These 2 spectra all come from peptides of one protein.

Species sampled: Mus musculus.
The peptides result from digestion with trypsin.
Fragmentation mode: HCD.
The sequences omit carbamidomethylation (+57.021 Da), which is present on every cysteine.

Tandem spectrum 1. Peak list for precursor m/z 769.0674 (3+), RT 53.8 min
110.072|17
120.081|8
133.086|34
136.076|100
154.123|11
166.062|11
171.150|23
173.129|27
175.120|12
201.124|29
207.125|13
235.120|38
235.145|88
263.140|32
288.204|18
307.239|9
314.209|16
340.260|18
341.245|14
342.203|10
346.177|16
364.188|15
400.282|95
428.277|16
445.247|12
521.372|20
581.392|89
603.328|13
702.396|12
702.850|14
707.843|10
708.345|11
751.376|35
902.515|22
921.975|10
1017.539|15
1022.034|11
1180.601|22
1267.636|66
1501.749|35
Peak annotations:
| m/z | ion |
|---|---|
| 175.120 | y1 +R |
| 288.204 | y2 +L |
| 603.328 | y4 +WE |
| 702.396 | y5 +V |
| 902.515 | y7 +TV |
| 1017.539 | y8 +D |
| 1180.601 | y9 +Y |
| 1267.636 | y10 +S |
| 702.850 | y11(2+) +H |
| 1501.749 | y12 +P |
| 751.376 | y12(2+) |
| 921.975 | y15(2+) +LLD |
| 1022.034 | y17(2+) +TV |
| 263.140 | b2 +YV |
| 364.188 | b3 +T |
| 346.177 | b3-18 |
| 445.247 | b4-18 |
| 235.145 | a2 |
| 173.129 | int VT-28 |
| 201.124 | int VT |
| 207.125 | int PH-28 |
| 235.120 | int PH |
| 314.209 | int TVL |
| 342.203 | int LLD |
| 110.072 | immonium H |
| 136.076 | immonium Y |
Top hit: YVTVLLDPHSYDTVVWELR
Confidence in the match: confident
Not ruled out: nothing close

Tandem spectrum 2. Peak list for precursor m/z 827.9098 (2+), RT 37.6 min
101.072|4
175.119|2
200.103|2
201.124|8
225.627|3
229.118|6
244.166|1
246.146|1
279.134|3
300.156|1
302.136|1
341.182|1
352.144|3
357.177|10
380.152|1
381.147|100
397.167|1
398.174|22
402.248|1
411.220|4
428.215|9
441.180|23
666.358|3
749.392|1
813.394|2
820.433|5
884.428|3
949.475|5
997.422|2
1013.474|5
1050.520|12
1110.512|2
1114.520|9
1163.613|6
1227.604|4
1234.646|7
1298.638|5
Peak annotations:
| m/z | ion |
|---|---|
| 175.119 | y1 +R |
| 402.248 | y3 +NL |
| 666.358 | y5 +YT |
| 813.394 | y6 +M(ox) |
| 884.428 | y7 +A |
| 1013.474 | y8 +E |
| 1114.520 | y9 +T |
| 1227.604 | y10 +L |
| 1298.638 | y11 +A |
| 229.118 | b2 +DL |
| 357.177 | b3 +Q |
| 428.215 | b4 +A |
| 749.392 | y6-64 |
| 820.433 | y7-64 |
| 949.475 | y8-64 |
| 1050.520 | y9-64 |
| 1163.613 | y10-64 |
| 1234.646 | y11-64 |
| 201.124 | a2 |
| 302.136 | int TEA |
| 101.072 | immonium Q |
Top hit: DLQALTEAM(ox)YTNLR
Confidence in the match: confident
Not ruled out: nothing close

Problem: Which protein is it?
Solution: Prostacyclin synthase (Ptgis, O35074).

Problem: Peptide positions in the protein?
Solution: YVTVLLDPHSYDTVVWELR (74-92), DLQALTEAMYTNLR (133-146).

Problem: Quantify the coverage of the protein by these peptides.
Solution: The peptides cover 33 of the 501 residues, i.e. 7%.